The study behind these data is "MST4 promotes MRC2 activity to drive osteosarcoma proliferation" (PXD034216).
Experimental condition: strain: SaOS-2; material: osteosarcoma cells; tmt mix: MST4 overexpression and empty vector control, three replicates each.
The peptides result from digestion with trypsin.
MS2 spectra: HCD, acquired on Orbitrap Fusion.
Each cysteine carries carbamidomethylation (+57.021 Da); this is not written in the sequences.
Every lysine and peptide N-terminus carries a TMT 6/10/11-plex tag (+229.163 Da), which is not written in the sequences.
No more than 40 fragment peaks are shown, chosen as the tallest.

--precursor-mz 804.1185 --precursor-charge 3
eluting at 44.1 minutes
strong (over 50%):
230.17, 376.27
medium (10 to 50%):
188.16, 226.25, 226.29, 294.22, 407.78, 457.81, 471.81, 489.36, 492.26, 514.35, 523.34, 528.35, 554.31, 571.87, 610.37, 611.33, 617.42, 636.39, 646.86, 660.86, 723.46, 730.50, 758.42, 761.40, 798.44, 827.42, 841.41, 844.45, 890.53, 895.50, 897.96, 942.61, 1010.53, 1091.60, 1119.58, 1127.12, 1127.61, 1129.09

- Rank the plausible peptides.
  1. KINQLSEEN[+0.9840]GDLSFK, probability 0.99

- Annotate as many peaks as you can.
  376.27 y1, 523.34 y2, 610.37 y3, 723.46 y4, 895.50 y6, 1010.53 y7, 294.22 b1²⁺, 407.78 b3²⁺, 942.61 b4, 471.81 b4²⁺, 528.35 b5²⁺, 571.87 b6²⁺, 636.39 b7²⁺, 758.42 b9²⁺, 844.45 b11²⁺, 798.44 parent-NH3³⁺, 230.17 tag ion